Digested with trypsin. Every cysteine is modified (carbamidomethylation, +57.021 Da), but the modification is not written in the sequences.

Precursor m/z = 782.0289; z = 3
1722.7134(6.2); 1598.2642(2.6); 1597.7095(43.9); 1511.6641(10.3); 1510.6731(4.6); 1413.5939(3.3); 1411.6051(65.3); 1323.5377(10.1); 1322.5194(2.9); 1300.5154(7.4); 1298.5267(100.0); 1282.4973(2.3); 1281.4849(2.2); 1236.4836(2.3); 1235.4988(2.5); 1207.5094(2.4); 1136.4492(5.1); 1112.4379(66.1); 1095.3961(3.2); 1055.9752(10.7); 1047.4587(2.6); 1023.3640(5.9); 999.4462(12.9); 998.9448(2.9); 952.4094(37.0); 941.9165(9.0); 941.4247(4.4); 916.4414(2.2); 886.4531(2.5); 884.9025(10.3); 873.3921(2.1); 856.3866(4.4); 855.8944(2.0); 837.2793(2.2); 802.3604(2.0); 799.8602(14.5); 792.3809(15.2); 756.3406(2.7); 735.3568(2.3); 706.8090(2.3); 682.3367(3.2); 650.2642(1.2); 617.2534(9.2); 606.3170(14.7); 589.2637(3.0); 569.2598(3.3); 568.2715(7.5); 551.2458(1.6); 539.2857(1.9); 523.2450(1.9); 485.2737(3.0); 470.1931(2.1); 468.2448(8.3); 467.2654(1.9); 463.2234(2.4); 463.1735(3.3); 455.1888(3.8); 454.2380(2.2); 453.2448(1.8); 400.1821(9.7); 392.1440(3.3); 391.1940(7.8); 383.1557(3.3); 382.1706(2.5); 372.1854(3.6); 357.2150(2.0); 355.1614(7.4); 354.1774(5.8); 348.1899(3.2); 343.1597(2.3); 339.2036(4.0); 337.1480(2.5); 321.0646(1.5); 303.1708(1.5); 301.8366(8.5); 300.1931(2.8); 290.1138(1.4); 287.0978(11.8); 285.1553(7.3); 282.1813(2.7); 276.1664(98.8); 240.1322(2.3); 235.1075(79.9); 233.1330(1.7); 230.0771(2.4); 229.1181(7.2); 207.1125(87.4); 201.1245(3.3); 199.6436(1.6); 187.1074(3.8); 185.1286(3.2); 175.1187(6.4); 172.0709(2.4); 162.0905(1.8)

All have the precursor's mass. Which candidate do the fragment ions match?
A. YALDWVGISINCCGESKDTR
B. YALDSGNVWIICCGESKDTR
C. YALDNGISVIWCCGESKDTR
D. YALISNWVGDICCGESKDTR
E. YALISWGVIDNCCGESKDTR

The answer is YALDNGISVIWCCGESKDTR, option C. Series b and y, matched ions: 13 for A, 13 for B, 18 for C, 11 for D and 11 for E.

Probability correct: 99%
What each peak is:
172.0709,int NG
175.1187,y1
185.1286,int AL
187.1074,int SV
201.1245,int IS
207.1125,a2
229.1181,int LD
230.0771,int DN
235.1075,b2
276.1664,y2
282.1813,int ISV-H2O
285.1553,int NGI
287.0978,int DNG
300.1931,int ISV
343.1597,int LDN
348.1899,b3
357.2150,int GISV
372.1854,int NGIS
391.1940,y3
400.1821,int LDNG
463.2234,b4
606.3170,y5
617.2534,b6-NH3
735.3568,y6
792.3809,y7
855.8944,y14^2
916.4414,b9-NH3
941.4247,y16^2
952.4094,y8
998.9448,y17^2
1112.4379,y9
1281.4849,y10-NH3
1282.4973,y10-NH3 iso1
1298.5267,y10
1411.6051,y11
1510.6731,y12
1597.7095,y13